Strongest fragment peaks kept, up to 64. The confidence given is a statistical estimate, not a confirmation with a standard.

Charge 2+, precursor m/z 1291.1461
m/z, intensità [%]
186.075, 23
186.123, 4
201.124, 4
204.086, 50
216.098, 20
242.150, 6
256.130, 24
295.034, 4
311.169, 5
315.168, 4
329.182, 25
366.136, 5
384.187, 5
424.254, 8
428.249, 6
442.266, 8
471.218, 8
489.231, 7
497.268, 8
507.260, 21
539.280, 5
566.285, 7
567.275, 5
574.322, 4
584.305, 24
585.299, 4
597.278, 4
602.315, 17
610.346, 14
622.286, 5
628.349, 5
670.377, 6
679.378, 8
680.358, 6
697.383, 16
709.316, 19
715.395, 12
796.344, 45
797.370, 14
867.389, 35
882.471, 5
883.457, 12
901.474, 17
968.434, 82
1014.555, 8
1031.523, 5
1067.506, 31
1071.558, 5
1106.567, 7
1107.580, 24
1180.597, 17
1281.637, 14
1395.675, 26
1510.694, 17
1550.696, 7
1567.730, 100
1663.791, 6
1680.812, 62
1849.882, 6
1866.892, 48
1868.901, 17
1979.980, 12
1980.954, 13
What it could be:
1. SSVSQLLWLGDNTLVTASSDC[+57.0215]SIK (confidence 99%)
Monoisotopic mass: 2580.2741 Da; Matched intensity: 75%; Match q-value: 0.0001; Species: Dreissena polymorpha; Measured neutral mass: 2580.278 Da
Marked peaks: 201.124 -> int(VT), 216.098 -> int(SQ), 242.150 -> int(QL), 256.130 -> b3-H2O, 315.168 -> int(VSQ), 329.182 -> int(SQL), 428.249 -> int(VSQL), 442.266 -> int(SQLL), 471.218 -> b5-H2O, 489.231 -> b5, 507.260 -> y4, 574.322 -> a6, 584.305 -> b6-H2O, 602.315 -> b6, 622.286 -> y5, 697.383 -> b7-H2O, 709.316 -> y6, 715.395 -> b7, 796.344 -> y7, 867.389 -> y8, 883.457 -> b8-H2O, 901.474 -> b8, 968.434 -> y9, 1014.555 -> b9, 1067.506 -> y10, 1180.597 -> y11, 1281.637 -> y12, 1395.675 -> y13, 1510.694 -> y14, 1550.696 -> y15-NH3, 1567.730 -> y15, 1663.791 -> y16-NH3, 1680.812 -> y16, 1849.882 -> y17-NH3, 1866.892 -> y17, 1979.980 -> y18

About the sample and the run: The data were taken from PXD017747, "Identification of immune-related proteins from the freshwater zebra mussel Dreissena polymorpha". Sample species: Dreissena polymorpha. Proteolysis was carried out with trypsin. The spectra were recorded on Q Exactive HF.